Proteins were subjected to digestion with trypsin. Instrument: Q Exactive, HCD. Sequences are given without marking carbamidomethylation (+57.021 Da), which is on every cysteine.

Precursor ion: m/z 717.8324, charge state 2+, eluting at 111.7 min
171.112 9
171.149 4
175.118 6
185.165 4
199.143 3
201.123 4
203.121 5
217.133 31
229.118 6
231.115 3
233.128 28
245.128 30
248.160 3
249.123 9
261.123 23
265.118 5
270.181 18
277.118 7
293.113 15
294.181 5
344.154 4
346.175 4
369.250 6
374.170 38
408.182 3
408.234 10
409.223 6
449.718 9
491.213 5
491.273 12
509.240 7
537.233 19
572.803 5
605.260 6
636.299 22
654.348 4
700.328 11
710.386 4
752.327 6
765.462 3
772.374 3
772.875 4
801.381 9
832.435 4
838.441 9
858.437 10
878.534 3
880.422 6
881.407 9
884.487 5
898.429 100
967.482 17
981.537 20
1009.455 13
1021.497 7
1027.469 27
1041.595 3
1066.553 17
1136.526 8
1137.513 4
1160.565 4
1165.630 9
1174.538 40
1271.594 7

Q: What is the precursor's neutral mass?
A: That works out to 1433.650 Da: (m/z − 1.00728) × 2.

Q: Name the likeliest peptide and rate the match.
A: {"YPFEPTYENFK": 0.99}

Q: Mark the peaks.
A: 294.181 (y2); 700.328 (y5); 801.381 (y6); 898.429 (y7); 449.718 (y7 2+); 1027.469 (y8); 1174.538 (y9); 1271.594 (y10); 636.299 (y10 2+); 261.123 (b2); 537.233 (b4); 880.422 (y7-H2O); 881.407 (y7-NH3); 1009.455 (y8-H2O); 233.128 (a2); 509.240 (a4); 217.133 (internal-PF-CO); 245.128 (internal-PF); 249.123 (internal-FE-CO); 265.118 (internal-TY); 277.118 (internal-FE); 293.113 (internal-YE); 374.170 (internal-PFE); 491.213 (internal-EPTY); 605.260 (internal-PTYEN); 752.327 (internal-PTYENF)

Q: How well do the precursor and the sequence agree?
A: The computed m/z is 717.8324; the error is therefore -0.1 ppm.